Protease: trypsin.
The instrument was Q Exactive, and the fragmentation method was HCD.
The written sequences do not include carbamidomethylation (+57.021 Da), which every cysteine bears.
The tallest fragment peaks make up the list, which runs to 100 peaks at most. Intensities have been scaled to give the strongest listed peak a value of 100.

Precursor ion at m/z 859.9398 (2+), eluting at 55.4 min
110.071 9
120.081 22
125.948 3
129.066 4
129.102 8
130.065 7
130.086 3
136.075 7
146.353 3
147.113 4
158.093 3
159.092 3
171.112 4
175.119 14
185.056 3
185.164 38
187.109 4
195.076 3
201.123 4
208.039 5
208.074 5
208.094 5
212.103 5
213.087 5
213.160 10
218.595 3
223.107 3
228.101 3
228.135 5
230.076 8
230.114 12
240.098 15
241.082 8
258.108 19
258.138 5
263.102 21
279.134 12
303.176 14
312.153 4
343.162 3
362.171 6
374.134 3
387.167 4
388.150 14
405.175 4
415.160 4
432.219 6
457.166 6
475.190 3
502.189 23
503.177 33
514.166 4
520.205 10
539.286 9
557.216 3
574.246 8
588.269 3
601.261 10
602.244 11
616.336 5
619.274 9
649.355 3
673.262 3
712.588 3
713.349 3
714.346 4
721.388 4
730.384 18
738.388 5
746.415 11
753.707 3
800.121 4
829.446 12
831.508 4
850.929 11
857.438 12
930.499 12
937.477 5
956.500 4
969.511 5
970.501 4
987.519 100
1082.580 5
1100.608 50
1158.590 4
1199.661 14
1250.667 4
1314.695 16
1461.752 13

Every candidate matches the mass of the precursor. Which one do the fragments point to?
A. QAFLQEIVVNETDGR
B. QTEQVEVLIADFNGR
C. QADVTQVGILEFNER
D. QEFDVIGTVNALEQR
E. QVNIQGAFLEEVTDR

Answer: D
b and y ions with a match: 1 for A, 2 for B, 1 for C, 16 for D and 2 for E.

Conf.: 99%
Peak annotations:
120.081	F immonium
158.093	y1-NH3
171.112	internal-IG
175.119	y1
185.164	internal-VI-CO
201.123	internal-TV
213.160	internal-VI
230.114	a2
240.098	b2-H2O
241.082	b2-NH3
258.108	b2
263.102	internal-FD
303.176	y2
362.171	internal-FDV
387.167	b3-H2O
388.150	b3-NH3
405.175	b3
432.219	y3
502.189	b4-H2O
503.177	b4-NH3
520.205	b4
601.261	b5-H2O
602.244	b5-NH3
616.336	y5
619.274	b5
713.349	y6-NH3
714.346	b6-H2O
730.384	y6
829.446	y7
850.929	precursor-H2O 2+
930.499	y8
969.511	y9-H2O
970.501	y9-NH3
987.519	y9
1082.580	y10-H2O
1100.608	y10
1199.661	y11
1314.695	y12
1461.752	y13